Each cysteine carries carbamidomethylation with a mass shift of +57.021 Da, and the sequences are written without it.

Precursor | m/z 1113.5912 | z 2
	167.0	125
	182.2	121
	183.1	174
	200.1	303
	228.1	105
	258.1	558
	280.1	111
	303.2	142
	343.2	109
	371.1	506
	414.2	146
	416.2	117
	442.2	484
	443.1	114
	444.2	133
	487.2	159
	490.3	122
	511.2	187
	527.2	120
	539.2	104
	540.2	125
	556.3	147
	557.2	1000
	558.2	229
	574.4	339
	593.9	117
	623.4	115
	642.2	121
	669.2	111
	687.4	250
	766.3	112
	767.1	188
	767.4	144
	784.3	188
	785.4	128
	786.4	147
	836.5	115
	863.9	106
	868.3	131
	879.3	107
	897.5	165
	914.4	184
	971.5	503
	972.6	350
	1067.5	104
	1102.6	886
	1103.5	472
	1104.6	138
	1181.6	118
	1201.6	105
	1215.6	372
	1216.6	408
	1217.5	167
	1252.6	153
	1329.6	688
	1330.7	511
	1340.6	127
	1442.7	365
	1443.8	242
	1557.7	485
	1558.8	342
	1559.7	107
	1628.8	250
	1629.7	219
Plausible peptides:
* QVPCLADINIMGQVLSALGAR (0.99)
Modified residues: only the fixed ones
Precursor error: +0.8 ppm
Matched intensity: 55%
Bond coverage: 15 of 20
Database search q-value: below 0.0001
Measured neutral mass: 2225.168 Da
Residues the ladder does not order: Q1-V2, P3-L5, G19-R21
Ion assignments:
- 200.1: a2
- 228.1: b2
- 303.2: y3
- 416.2: y4
- 487.2: y5
- 556.3: y6-H2O
- 574.4: y6
- 669.2: b6
- 687.4: y7
- 766.3: b7-H2O
- 767.4: b7-NH3
- 784.3: b7
- 786.4: y8
- 879.3: b8-H2O
- 897.5: y9-NH3 or b8
- 914.4: y9
- 971.5: y10
- 972.6: y10 13C
- 1102.6: y11
- 1103.5: y11 13C
- 1215.6: y12
- 1329.6: y13
- 1330.7: y13 13C
- 1442.7: y14
- 1443.8: y14 13C
- 1557.7: y15
- 1558.8: y15 13C
- 1628.8: y16
- 1629.7: y16 13C

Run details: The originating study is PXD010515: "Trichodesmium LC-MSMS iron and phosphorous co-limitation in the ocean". Taxon: Trichodesmium erythraeum IMS101. Conditions of this sample: strain: IMS101. The proteins had been digested by trypsin. The instrument was Orbitrap Fusion. Fragment tolerance: 0.5 m/z.